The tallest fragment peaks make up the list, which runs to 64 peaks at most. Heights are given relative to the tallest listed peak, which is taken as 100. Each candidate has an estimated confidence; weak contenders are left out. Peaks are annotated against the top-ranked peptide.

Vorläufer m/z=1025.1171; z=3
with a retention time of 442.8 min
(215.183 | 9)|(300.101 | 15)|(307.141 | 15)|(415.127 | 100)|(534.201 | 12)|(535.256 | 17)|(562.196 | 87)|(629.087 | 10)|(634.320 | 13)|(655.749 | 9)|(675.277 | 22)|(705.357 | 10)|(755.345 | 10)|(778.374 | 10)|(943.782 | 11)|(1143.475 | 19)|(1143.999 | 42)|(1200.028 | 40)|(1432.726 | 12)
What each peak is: 415.127 -> b4, 562.196 -> b5, 1200.028 -> y19++, 675.277 -> b6, 1143.475 -> y18++, 535.256 -> y4, 300.101 -> b3, 307.141 -> y2, 634.320 -> y5, 534.201 -> a5, 705.357 -> y6
Best candidate: C[Pyro-carbamidomethyl]GVDFLIC[Carbamidomethyl]EYFEHVEEATWAVEVC[Carbamidomethyl]K [40%]

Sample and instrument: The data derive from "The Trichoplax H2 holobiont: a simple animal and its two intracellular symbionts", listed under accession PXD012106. This one is from Trichoplax sp. H2. Recorded for this sample: material: whole animals. Digest: trypsin. Acquisition details: instrument Q Exactive, fragmentation HCD.